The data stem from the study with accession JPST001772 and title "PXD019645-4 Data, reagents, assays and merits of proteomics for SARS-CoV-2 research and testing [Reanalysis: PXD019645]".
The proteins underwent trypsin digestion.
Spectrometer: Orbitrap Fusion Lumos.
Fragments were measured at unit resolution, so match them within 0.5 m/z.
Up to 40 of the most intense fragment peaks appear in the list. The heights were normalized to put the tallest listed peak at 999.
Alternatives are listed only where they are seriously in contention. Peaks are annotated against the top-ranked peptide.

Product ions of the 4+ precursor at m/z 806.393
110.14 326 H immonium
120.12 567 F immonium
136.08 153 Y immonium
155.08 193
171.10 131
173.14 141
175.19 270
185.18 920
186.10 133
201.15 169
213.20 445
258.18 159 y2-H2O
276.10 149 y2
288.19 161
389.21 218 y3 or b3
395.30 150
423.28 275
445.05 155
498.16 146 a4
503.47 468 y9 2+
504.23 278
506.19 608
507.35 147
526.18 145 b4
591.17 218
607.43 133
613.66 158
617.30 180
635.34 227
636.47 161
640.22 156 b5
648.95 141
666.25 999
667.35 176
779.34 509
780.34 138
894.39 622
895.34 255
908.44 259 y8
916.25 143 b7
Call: SWDHNEFFAQFAGDHTLLTPGYSVIIEK
Conf.: toss-up, 45%
Other candidates: SWDHNEFFAQFAGDHTLLTPGYSVILEK (toss-up, 45%)
The I/L forms fit the peaks equally well.